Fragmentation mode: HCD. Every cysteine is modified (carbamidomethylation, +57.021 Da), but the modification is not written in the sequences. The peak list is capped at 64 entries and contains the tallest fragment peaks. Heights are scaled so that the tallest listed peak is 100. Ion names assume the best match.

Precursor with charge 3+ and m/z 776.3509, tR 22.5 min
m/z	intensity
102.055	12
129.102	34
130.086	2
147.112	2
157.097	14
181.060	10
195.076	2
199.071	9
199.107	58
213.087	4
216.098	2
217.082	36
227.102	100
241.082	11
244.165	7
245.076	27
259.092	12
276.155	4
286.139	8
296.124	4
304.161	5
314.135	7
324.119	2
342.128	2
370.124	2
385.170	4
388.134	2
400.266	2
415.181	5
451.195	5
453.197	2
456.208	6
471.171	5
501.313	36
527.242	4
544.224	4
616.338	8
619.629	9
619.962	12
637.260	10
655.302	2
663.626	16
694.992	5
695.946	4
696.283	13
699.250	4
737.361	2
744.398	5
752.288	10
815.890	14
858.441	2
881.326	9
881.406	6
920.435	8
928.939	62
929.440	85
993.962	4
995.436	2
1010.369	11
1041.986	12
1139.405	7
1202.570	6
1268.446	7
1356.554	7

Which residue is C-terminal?
Lysine, K.

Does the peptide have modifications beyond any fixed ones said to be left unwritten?
No.

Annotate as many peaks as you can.
- y1 +K, 147.112
- y2 +P, 244.165
- y3 +R, 400.266
- y4 +T, 501.313
- y5 +D, 616.338
- y6 +Q, 744.398
- y7 +N, 858.441
- y10 +SQE, 1202.570
- y15++, 815.890
- y17++ +PE, 928.939
- y19++ +PE, 1041.986
- y19+++, 694.992
- b2 +DE, 245.076
- b3 +P, 342.128
- b4 +E, 471.171
- y1-H2O, 129.102
- y1-NH3, 130.086
- b3-H2O, 324.119
- a2, 217.082
- a3, 314.135
- int. PESA, 385.170
- int. EPEP, 453.197
- int. PESAA, 456.208
- int. PESAAA, 527.242
- immonium E, 102.055
- y17++ iso1, 929.440

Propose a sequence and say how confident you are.
DEPEPESAAAQSQENQDTRPK
Posterior probability: 99%